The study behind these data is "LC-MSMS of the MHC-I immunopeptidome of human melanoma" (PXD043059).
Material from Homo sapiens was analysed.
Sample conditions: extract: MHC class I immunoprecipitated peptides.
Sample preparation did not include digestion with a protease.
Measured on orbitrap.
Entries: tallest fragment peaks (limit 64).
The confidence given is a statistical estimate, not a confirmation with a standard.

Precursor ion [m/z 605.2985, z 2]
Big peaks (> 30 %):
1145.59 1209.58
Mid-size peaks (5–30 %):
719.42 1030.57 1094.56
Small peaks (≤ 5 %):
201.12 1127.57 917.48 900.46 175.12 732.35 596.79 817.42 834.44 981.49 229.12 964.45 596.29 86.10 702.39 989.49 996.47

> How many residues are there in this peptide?
10 amino acid residues.

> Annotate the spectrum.
Imm-L/I = 86.10; y1 = 175.12; a2 = 201.12; b2 = 229.12; p-H2O²⁺ = 596.29; p-NH3²⁺ = 596.79; y6-NH3 = 702.39; y6 = 719.42; y7-NH3 = 817.42; y7 = 834.44; y8-NH3 = 964.45; y8 = 981.49; y9-CH4SO = 1030.57; y9 = 1094.56

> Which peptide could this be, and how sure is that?
DIM[Oxidation]DSSLTRR
Confidence: 0.99

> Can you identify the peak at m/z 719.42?
Ion y6 is the peak at m/z 719.42: the last 6 residues (SSLTRR), charge 1+.